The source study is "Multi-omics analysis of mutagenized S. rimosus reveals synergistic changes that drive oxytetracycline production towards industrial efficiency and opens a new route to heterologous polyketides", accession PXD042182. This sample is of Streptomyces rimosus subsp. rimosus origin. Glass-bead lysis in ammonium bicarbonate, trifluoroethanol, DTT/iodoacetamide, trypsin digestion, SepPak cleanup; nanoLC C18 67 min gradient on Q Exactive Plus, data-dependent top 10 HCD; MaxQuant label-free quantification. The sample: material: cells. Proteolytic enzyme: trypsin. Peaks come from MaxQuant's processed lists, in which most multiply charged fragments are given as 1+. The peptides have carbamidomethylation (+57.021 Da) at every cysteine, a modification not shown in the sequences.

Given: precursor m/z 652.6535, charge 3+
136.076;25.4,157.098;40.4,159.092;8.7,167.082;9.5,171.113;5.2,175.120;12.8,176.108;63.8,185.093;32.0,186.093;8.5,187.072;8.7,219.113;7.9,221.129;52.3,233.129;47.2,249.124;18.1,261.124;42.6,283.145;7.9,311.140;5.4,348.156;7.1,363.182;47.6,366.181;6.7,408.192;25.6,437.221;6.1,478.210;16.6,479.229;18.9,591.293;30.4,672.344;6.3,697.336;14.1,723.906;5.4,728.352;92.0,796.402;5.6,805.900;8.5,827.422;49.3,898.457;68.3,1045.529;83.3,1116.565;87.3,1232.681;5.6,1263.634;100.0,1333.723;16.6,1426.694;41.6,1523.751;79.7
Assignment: FTPSPYFAFAVHIDGMR (99%)
Monoisotopic mass: 1954.9400 Da; Mass error: -0.7 ppm; Explained intensity: 89%; Cleavages seen: 14 of 16; Protein match: Cyclic pyranopterin monophosphate synthase 1 (moaA1, A0ABY3YUF3); Residues: 119-135; Observed mass: 1954.939 Da
Explained peaks:
136.076	Imm-Y
157.098	int PS-28
167.082	int PS-18
171.113	int AV
175.120	y1
185.093	int PS
219.113	int FA
221.129	a2
233.129	int PY-28
249.124	b2
261.124	int PY
283.145	int YF-28
311.140	int YF
348.156	int SPY
363.182	y3
366.181	int FAF
408.192	int PYF
437.221	int FAFA
478.210	y4
479.229	int PYFA
591.293	y5
697.336	int PYFAFA
728.352	y6
805.900	y14^2+
827.422	y7
898.457	y8
1045.529	y9
1116.565	y10
1263.634	y11
1426.694	y12
1523.751	y13